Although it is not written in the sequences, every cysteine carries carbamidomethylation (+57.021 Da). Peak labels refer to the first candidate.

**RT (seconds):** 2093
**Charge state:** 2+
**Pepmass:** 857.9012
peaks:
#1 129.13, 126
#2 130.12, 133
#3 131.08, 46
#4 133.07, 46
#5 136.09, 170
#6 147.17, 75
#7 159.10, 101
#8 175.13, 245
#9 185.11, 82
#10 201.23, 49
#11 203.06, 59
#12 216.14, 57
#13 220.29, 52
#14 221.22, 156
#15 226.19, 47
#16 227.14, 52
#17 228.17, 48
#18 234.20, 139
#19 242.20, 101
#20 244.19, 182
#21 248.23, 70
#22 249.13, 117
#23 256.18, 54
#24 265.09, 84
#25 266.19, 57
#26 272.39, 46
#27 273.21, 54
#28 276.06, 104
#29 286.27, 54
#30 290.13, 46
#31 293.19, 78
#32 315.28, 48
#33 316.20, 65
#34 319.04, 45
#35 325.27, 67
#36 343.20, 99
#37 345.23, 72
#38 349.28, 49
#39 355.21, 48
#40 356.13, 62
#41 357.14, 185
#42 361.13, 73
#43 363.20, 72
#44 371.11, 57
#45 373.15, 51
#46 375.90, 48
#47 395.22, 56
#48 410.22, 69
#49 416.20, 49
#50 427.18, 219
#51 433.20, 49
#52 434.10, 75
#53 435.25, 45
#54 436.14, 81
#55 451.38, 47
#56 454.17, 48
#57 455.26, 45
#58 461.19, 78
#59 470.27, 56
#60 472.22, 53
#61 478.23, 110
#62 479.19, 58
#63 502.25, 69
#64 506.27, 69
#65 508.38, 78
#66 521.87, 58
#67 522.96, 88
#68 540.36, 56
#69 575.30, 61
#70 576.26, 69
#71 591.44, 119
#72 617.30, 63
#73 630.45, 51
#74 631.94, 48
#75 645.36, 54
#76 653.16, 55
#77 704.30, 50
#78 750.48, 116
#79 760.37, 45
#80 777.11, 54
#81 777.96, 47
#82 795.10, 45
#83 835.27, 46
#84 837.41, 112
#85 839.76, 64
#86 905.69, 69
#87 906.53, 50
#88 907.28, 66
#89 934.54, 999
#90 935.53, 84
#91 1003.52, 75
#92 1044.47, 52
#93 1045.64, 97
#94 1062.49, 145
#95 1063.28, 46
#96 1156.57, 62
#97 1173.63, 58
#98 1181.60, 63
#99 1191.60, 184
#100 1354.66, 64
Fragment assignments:
m/z 175.13: y1 +R
m/z 290.13: y2 +D
m/z 427.18: y3 +H
m/z 540.36: y4 +I
m/z 750.48: y6 +PL
m/z 837.41: y7 +S
m/z 934.54: y8 +P
m/z 1191.60: y10 +EQ
m/z 1354.66: y11 +Y
m/z 203.06: b2 +DS
m/z 361.13: b4 +GT
m/z 653.16: b6 +YE
m/z 273.21: y2-NH3
m/z 1045.64: y9-NH3
m/z 522.96: y9-H2O(2+)
m/z 1173.63: y10-H2O
m/z 185.11: b2-H2O
m/z 242.20: b3-H2O
m/z 343.20: b4-H2O
m/z 506.27: b5-H2O
m/z 1062.49: b10 or y9
m/z 136.09: Imm-Y
m/z 935.53: y8 iso1
ID: DSGTYEQPSPLIHDR - confident
Modifications: none | Elemental formula: C73H111N21O27 | Calculated monoisotopic mass: 1713.7958 Da | Share of listed intensity explained: 38% | Source protein: Platelet endothelial aggregation receptor 1 (PEAR1, Q5VY43) | Species: Homo sapiens | Order not shown by the fragments: D1-S2, G3-T4, P10-L11

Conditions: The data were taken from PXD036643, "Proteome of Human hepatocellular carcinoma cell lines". This sample is of Homo sapiens origin. Sample details: run type: fraction series; strain: HCCLM3; material: cultured cells; health: hepatocellular carcinoma; medium: DMEM with 10% fetal bovine serum; extract: whole-cell lysate tryptic peptides, high-pH reversed-phase fractionated; fraction: 1. The protease used was trypsin. MS/MS on Q Exactive HF, fragmentation by HCD. Fragment tolerance: 0.5 m/z.